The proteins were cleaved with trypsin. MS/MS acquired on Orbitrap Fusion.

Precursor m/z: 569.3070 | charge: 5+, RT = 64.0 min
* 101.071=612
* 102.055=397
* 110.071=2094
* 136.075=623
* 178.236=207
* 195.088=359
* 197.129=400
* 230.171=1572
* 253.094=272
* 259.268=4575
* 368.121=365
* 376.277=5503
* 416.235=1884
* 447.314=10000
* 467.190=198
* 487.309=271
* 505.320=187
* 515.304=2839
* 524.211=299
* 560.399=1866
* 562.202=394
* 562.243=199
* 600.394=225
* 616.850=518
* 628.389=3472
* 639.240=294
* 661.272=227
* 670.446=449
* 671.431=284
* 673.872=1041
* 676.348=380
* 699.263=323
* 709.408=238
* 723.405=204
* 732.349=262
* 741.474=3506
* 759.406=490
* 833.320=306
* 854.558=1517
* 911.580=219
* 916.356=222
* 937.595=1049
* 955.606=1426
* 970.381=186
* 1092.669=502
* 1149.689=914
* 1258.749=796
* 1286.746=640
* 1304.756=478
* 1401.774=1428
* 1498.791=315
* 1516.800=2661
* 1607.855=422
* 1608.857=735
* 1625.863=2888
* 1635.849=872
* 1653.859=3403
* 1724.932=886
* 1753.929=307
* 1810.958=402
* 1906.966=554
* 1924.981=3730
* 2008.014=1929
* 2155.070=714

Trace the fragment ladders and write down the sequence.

The precursor m/z of 569.3070 at charge 5+ translates to a neutral mass of 2841.499 Da.

y series, read from the C-terminus, beginning at water plus a proton (19.018):
y1 376.277: +357.259 = K(+229.16)
y2 447.314: +71.037 = A
y3 560.399: +113.085 = L/I
Last y -> MH+ (whole peptide): 2282.11 = a gap, left open

Starting from a proton (1.007), the b series reads from the N-terminus:
b? 416.235: +415.228 = a gap that fits W, or A + D, or E + G, after taking off the terminal +229.16 (order open)
b? 515.304: +99.069 = V
b? 628.389: +113.085 = L/I
b? 741.474: +113.085 = L/I
b? 854.558: +113.084 = L/I
b? 955.606: +101.048 = T
b? 1092.669: +137.063 = H
b? 1149.689: +57.020 = G
b? 1286.746: +137.057 = H
b? 1401.774: +115.028 = possibly D
b? 1516.800: +115.026 = D
b? 1653.859: +137.059 = H
b? 1924.981: +271.122 = a gap that fits D + R (order open)
b? 2155.070: +230.089 = a gap that fits E + T, or M + V (order open)

Given the precursor mass, the b ion at 2155.070 and the y ion at 560.399 break bonds that are 128.04 apart: Q

The steps fix [gap 415.228]VLLLTHGH[gap 115.028]DH[gap 271.122][gap 230.089]QLAK(+229.16), where a mass stands for residues that they leave open. Mass does not tell L from I, so L stands for either.

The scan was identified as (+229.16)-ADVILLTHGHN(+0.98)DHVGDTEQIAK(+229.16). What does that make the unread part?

415.228 Da is (+229.16)-AD, whose residues add up to 415.227.
115.028 Da is N(+0.98), whose residues add up to 115.027.
271.122 Da is VGD, whose residues add up to 271.117.
230.089 Da is TE, whose residues add up to 230.090.
Peptide mass: 2841.503 Da (calculated).

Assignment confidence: high, 98%
Marked peaks: 101.071 (imm Q) | 102.055 (imm E) | 110.071 (imm H) | 195.088 (int HG) | 230.171 (cleaved tag) | 253.094 (int HN(+0.98)) | 368.121 (int HN(+0.98)D) | 376.277 (y1) | 416.235 (b2) | 447.314 (y2) | 467.190 (int N(+0.98)DHV) | 487.309 (a3) | 515.304 (b3) | 560.399 (y3) | 600.394 (a4) | 628.389 (b4) | 670.446 (y4-H2O) | 671.431 (y4-NH3) | 741.474 (b5) | 854.558 (b6) | 937.595 (b7-H2O) | 955.606 (b7) | 1092.669 (b8) | 1149.689 (b9) | 1258.749 (a10) | 1286.746 (b10) | 1401.774 (b11) | 1498.791 (b12-H2O) | 1516.800 (b12) | 1625.863 (a13) | 1635.849 (b13-H2O) | 1653.859 (b13) | 1906.966 (b16-H2O) | 1924.981 (b16) | 2008.014 (b17-H2O) | 2155.070 (b18)